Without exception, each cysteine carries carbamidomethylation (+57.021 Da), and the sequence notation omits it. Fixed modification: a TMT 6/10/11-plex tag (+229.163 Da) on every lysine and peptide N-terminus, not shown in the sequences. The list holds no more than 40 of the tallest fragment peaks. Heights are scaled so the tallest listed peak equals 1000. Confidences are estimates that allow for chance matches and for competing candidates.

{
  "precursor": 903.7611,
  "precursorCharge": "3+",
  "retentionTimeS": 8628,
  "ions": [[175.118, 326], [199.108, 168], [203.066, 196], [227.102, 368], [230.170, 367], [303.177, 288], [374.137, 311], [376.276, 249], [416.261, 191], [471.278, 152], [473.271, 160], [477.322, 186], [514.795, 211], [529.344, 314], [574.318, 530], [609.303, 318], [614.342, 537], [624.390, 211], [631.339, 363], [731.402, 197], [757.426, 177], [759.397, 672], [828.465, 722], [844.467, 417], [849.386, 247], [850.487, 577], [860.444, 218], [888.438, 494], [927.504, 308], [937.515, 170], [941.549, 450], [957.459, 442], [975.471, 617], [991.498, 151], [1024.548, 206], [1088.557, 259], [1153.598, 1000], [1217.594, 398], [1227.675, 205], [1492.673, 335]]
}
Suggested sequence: GWTGQESLSDSDPEM[Oxidation]WELLQR (confidence 99%)
PTMs: oxidation on M15 | Matched intensity: 69% | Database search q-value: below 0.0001 | Protein match: Serine hydroxymethyltransferase (SHMT2, A0ABI7YGU1) | Species: Felis catus | Neutral mass: 2708.261 Da | Stretches of unproven order: G1-W2, S9-D12, P13-E14, W16-E17
Ion assignments: 175.118 y1 | 303.177 y2 | 416.261 y3 | 529.344 y4 | 844.467 y6 | 991.498 y7 | 1217.594 y9 | 609.303 y9^2 | 473.271 b2 | 574.318 b3 | 631.339 b4 | 759.397 b5 | 888.438 b6 | 975.471 b7 | 1088.557 b8 | 1492.673 b12 | 927.504 y7-CH4SO | 1153.598 y9-CH4SO | 957.459 b7-H2O | 731.402 a5 | 860.444 a6 | 199.108 PE-CO internal | 203.066 SD internal | 227.102 PE internal | 374.137 PEM[Oxidation] internal | 230.170 tag ion

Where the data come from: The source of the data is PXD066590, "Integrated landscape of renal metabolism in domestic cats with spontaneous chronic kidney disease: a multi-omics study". Material from Felis catus was analysed. The sample: material: kidney cortex. The protein sample was treated with trypsin for digestion. MS/MS acquired on Orbitrap Fusion Lumos.